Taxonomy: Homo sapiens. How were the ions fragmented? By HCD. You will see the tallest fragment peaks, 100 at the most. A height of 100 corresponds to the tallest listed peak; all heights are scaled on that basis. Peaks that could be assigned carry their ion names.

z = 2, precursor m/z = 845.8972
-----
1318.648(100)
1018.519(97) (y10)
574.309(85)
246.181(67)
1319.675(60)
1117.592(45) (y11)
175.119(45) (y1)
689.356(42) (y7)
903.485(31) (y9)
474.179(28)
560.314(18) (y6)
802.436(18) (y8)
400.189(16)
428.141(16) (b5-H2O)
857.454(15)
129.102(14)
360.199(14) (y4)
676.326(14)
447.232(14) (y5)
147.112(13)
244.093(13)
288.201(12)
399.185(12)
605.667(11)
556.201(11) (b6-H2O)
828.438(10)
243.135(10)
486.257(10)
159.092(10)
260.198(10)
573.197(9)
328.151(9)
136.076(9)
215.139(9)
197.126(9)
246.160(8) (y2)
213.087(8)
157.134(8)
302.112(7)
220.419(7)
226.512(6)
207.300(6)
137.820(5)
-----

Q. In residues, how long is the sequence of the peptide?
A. The peptide has 17 residues.

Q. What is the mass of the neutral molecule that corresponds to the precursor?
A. 1689.780 Da, from (m/z − 1.00728) × 2.

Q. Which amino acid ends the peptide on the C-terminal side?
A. R, arginine.

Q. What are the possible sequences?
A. EGSGDQVDTLELSGGAR
Chance of being right: 99%
Close rivals: none close

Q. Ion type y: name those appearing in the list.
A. y1, y2, y4, y5, y6, y7, y8, y9, y10 and y11.